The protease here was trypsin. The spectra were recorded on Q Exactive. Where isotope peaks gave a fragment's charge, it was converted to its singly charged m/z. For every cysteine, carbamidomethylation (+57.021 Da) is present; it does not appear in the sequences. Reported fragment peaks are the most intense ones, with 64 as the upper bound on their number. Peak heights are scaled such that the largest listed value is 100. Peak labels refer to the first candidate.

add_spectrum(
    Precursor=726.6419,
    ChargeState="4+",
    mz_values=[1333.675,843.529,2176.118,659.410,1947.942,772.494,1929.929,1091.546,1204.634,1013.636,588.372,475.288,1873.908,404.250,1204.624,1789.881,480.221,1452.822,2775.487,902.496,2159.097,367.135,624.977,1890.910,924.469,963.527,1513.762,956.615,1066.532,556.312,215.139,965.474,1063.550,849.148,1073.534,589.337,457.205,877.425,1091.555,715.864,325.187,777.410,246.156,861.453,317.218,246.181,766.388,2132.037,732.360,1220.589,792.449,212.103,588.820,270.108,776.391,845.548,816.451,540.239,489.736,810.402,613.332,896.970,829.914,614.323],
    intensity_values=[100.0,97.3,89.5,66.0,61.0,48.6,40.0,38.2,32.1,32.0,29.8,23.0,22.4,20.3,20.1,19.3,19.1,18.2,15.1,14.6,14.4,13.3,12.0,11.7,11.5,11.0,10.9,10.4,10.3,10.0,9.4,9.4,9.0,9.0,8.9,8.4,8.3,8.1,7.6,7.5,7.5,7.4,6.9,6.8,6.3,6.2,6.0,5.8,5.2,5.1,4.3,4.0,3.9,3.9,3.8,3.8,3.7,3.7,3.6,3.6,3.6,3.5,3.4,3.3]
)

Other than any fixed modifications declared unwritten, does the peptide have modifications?
No.

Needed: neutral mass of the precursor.
The m/z less the proton mass (1.00728), all multiplied by 4, is 2902.538 Da.

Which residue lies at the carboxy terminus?
Lysine, written K.

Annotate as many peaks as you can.
  215.139 int(TL)
  246.181 y2
  270.108 int(PGD)
  317.218 y3
  367.135 b3
  404.250 y4
  457.205 int(PTSGN)
  475.288 y5
  480.221 b4
  489.736 b9++
  588.372 y6
  659.410 y7
  715.864 b13++
  766.388 b14++
  772.494 y8
  829.914 b16-NH3++
  843.529 y9
  877.425 b8
  956.615 y10
  965.474 b19-H2O++
  1013.636 y11
  1063.550 a10
  1066.532 b21++
  1073.534 b10-H2O
  1091.546 b10
  1204.634 b11
  1333.675 b12
  1513.762 b14-H2O
  1789.881 b17
  1873.908 b18-NH3
  1890.910 b18
  1929.929 b19-H2O
  1947.942 b19

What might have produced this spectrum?
1. DNHIKPGDTLIEPTSGNTGIALALASAVK, 99%

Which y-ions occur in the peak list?
y2, y3, y4, y5, y6, y7, y8, y9, y10 and y11.

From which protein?
cystathionine beta-synthase (NEMVEDRAFT_v1g165248, A7S1D2), residues 120 to 148.